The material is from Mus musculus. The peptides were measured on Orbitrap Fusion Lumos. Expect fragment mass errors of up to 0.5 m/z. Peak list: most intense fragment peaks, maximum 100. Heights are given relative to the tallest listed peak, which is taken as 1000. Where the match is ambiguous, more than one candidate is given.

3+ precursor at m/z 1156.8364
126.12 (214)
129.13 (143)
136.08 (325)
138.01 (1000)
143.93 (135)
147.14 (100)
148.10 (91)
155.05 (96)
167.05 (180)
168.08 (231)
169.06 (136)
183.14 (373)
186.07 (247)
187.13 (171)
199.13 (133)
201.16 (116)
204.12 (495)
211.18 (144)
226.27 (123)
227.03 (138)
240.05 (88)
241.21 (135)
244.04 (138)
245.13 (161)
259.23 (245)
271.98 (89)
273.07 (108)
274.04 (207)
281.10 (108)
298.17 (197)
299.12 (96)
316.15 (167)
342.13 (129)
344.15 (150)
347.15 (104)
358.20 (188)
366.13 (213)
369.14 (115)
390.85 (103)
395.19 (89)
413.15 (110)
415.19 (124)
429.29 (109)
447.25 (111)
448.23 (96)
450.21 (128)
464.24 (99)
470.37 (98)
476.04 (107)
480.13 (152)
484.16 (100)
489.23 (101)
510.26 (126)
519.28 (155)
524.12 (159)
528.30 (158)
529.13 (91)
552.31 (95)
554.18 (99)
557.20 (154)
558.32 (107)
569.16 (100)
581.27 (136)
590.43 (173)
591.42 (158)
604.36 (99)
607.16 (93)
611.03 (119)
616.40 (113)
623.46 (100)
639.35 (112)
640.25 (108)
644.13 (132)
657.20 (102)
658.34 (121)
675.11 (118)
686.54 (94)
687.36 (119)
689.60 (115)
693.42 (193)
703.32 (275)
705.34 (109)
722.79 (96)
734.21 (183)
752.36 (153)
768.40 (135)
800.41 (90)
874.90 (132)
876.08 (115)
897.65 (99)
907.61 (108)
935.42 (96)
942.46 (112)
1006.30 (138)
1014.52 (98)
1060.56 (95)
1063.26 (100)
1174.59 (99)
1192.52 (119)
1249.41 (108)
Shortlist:
* LDDAHSLGS(+79.97)GAGEGYEPISDDELDEILAGDAEK (prob. 0.75)
* LDDAHSLGSGAGEGYEPIS(+79.97)DDELDEILAGDAEK (prob. 0.20)
Protein: Zinc finger CCCH domain-containing protein 13 (Zc3h13, E9Q784)
Protein positions: 1508-1540
Measured neutral mass: 3467.487 Da
What each peak is (best match):
| m/z | ion |
|---|---|
| 136.08 | Imm-Y |
| 703.32 | y7 |
| 590.43 | y6 |
| 316.15 | a3 |
| 519.28 | y5 |
| 752.36 | b7 |
| 344.15 | b3 |
| 211.18 | b2-H2O |
| 581.27 | b12^2+ |
| 415.19 | b4 |
| 1192.52 | b13-H3PO4 |
| 201.16 | a2 |
| 639.35 | b6 |
| 347.15 | y3 |
| 147.14 | y1 |
| 935.42 | b10-H3PO4 |
| 552.31 | b5 |
| 1060.56 | y10 |